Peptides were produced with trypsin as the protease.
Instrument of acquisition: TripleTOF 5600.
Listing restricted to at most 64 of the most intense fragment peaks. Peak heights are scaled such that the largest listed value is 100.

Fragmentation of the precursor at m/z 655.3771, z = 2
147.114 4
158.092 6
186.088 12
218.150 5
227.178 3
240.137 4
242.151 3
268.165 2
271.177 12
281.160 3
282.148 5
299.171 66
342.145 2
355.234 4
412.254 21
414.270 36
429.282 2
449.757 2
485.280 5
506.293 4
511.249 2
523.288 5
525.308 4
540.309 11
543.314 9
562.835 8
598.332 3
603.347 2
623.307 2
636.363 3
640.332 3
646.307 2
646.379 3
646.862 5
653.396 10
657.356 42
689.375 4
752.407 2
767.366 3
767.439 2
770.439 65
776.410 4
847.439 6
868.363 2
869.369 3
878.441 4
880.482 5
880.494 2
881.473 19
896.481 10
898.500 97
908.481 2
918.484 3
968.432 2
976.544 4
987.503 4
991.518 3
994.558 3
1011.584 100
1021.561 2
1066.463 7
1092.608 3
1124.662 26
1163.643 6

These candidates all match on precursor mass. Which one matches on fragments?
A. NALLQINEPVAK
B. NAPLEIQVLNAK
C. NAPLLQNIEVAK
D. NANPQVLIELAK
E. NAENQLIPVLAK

It is A, NALLQINEPVAK. The b and y ion matches total 21 for A, 7 for B, 7 for C, 7 for D and 8 for E.

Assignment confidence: 99%
Peak annotations: 147.11: y1 | 218.15: y2 | 414.27: y4 | 543.31: y5 | 657.36: y6 | 770.44: y7 | 898.50: y8 | 449.76: y8^2 | 1011.58: y9 | 506.29: y9^2 | 1124.66: y10 | 562.84: y10^2 | 186.09: b2 | 299.17: b3 | 412.25: b4 | 540.31: b5 | 653.40: b6 | 767.44: b7 | 896.48: b8 | 1092.61: b10 | 1163.64: b11 | 525.31: y5-H2O | 640.33: y6-NH3 | 880.49: y8-H2O | 881.47: y8-NH3 | 994.56: y9-NH3 | 281.16: b3-H2O | 282.15: b3-NH3 | 523.29: b5-NH3 | 636.36: b6-NH3 | 158.09: a2 | 271.18: a3 | 646.38: precursor-H2O^2 | 646.86: precursor-NH3^2 | 227.18: internal LL | 242.15: internal LQ | 268.17: internal PVA | 355.23: internal LLQ